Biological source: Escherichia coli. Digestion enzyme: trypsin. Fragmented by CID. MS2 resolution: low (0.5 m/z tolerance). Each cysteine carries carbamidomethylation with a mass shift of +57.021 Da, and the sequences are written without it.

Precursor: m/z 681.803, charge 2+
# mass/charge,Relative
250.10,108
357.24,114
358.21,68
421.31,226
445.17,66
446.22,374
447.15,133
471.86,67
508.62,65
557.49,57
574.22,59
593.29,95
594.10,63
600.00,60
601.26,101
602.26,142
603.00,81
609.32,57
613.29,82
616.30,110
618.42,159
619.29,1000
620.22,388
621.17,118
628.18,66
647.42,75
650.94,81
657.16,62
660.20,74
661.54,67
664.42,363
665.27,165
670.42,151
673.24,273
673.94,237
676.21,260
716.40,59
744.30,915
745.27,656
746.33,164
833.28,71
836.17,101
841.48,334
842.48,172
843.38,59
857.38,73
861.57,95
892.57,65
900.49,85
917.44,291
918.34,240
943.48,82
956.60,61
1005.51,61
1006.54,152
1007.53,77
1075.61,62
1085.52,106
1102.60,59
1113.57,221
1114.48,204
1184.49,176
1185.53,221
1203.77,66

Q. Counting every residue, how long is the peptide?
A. The peptide has 13 residues.

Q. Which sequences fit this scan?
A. FAGDDLPSNPVAC (secure)

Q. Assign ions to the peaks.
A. 250.10 y2, 446.22 y4, 447.15 y4 M+1, 601.26 b6-H2O, 619.29 b6, 620.22 b6 M+1, 647.42 y6, 716.40 b7, 744.30 y7, 857.38 y8, 917.44 b9, 1085.52 a11, 1113.57 b11, 1184.49 b12

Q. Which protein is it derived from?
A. Glycine--tRNA ligase beta subunit (glyS, P67031), residues 438 to 450.

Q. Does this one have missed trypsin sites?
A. None were missed.

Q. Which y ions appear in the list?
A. y2, y4, y6, y7 and y8.